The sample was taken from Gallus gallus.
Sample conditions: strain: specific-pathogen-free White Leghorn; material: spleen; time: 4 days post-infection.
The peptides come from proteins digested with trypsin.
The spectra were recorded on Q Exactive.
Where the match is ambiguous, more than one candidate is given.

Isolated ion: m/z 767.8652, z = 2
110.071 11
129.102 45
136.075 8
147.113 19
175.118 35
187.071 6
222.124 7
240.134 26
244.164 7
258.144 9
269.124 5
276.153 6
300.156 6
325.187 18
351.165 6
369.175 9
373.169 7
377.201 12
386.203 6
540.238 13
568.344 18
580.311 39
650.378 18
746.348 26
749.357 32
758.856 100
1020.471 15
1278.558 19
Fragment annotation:
758.856  precursor-H2O++
129.102  y1-H2O
749.357  y7
240.134  b2-NH3
1278.558  y12
147.113  y1
1020.471  y10
377.201  y3
369.175  b3-NH3
258.144  y2-H2O
373.169  int. VSGE
187.071  int. EG
276.153  y2
386.203  b3
Interpretation: QKEEGDVSGEVTEK 99%
PTMs: none | Elemental formula: C62H103N17O28 | Calculated mass: 1533.7158 Da | Bond coverage: 7 of 13 | From protein: Caldesmon (CALD1, P12957) | Protein positions: 52-65 | Organism: Gallus gallus | Order taken from the database: Q1-K2, G5-V7, S8-V11